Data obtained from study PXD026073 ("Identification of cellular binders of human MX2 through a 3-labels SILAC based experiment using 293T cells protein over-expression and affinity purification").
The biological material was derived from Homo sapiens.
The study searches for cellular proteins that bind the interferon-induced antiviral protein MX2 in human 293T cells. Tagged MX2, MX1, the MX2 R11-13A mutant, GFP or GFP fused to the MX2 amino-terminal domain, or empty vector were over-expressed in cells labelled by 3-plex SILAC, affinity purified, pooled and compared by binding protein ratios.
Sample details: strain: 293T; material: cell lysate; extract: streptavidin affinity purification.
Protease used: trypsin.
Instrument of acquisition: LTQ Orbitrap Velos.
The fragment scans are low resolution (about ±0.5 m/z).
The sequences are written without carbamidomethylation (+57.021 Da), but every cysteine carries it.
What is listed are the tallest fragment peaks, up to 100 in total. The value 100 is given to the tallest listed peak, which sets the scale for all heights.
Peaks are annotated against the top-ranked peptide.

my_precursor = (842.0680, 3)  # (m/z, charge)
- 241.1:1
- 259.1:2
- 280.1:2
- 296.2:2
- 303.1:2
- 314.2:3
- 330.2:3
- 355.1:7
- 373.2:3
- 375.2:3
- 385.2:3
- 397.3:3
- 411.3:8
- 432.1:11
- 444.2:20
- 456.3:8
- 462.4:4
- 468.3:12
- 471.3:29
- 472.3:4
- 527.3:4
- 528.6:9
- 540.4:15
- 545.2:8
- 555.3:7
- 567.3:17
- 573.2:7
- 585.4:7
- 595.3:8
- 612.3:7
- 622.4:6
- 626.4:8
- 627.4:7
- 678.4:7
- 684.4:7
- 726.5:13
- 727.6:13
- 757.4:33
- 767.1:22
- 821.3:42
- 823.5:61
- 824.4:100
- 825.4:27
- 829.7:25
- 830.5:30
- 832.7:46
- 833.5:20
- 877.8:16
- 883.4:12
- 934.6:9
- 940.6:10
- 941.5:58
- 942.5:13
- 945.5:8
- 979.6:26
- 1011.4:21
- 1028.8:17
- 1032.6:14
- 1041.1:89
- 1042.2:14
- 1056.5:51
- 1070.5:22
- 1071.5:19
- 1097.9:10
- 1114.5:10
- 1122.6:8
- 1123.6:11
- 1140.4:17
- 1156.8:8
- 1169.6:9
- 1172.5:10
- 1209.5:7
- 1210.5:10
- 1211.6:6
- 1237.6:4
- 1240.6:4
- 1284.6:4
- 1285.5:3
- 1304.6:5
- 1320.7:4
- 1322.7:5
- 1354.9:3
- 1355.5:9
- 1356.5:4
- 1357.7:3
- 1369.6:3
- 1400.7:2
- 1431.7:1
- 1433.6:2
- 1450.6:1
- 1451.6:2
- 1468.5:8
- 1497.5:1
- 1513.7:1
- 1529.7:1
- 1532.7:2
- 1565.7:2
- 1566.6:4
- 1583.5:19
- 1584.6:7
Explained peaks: y3 +SSR[+6.0201] at 355.1, y4 +L at 468.3, y5 +V at 567.3, y8 +PNY at 941.5, y8^2 at 471.3, y9 +D at 1056.5, y10 +L at 1169.6, y10^2 at 585.4, y11 +D at 1284.6, y14 +GGD at 1513.7, y14^2 at 757.4, y15^2 +Q at 821.3, y16^2 +L at 877.8, y19^2 +PDN at 1041.1, y20^2 +N at 1097.9, b3 +TDL at 330.2, b4 +N at 444.2, b8 at 883.4, b9 +Q at 1011.4, b12 +GGD at 1240.6, b13 +D at 1355.5, b13^2 at 678.4, b14 +L at 1468.5, b15 +D at 1583.5, b18^2 +PNY at 979.6, b19^2 +V at 1028.8, b22^2 +LSS at 1172.5, b14-18 at 1450.6, b15-18 at 1565.7, y8 isotope at 942.5, y11 isotope at 1285.5, b13 isotope at 1356.5, b15 isotope at 1584.6
Best hit: TDLNPDNLQGGDDLDPNYVLSSR[+6.0201] (0.99)
Chemical formula: C99[13C]6H164N30O42 | Explained intensity: 44% | Backbone bonds with an ion: 13 of 22 | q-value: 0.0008 | Source protein: Creatine kinase B-type (CKB, P12277) | Species: Homo sapiens | Measured neutral mass: 2523.182 Da